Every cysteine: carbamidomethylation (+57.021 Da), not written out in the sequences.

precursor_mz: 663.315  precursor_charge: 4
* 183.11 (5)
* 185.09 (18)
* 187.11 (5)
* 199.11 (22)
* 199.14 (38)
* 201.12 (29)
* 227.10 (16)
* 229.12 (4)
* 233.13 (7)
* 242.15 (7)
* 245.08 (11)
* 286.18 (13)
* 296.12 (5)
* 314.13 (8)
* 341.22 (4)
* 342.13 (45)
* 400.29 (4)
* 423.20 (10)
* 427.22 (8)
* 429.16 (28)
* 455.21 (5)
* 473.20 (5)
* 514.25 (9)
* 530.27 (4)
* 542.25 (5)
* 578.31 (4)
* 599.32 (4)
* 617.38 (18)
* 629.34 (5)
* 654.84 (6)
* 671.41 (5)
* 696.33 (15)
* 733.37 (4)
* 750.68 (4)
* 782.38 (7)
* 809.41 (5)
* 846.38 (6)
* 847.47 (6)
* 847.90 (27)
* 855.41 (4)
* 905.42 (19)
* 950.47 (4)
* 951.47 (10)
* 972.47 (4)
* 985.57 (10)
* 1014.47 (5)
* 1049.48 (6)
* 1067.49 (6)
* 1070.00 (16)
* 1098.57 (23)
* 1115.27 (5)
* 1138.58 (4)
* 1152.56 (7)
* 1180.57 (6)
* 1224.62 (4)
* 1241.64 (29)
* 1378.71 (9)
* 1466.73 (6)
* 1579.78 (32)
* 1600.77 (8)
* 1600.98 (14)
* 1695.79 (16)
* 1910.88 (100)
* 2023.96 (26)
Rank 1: VVSPEDITDDNSHSSMYRPVVFR - 90%
Formula: C114H176N32O39S; Calculated monoisotopic mass: 2649.2493 Da; Observed mass: 2649.231 Da
Ions assigned:
ion	m/z
y16	1910.88
internal-PED	342.13
b2	199.14
y13	1579.78
internal-DI-CO	201.12
y10	1241.64
internal-SPED	429.16
y14++	847.90
y17	2023.96
internal-PE-CO	199.11
y15++	905.42
y5	617.38
internal-SP	185.09
internal-PE	227.10
y18++	1070.00
b3	286.18
internal-ED	245.08
y11	1378.71
internal-SPE	314.13
internal-SPE-H2O	296.12
internal-PEDI	455.21
internal-VS	187.11
y12++	733.37
y10-NH3	1224.62
internal-DI	229.12

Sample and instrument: This one is from Schistosoma mansoni. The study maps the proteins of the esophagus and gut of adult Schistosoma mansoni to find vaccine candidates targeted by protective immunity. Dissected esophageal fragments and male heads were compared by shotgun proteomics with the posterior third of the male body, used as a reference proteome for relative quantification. Sample details: material: esophageal fragment; time: adult, 45 days after mouse infection. The digestion used trypsin.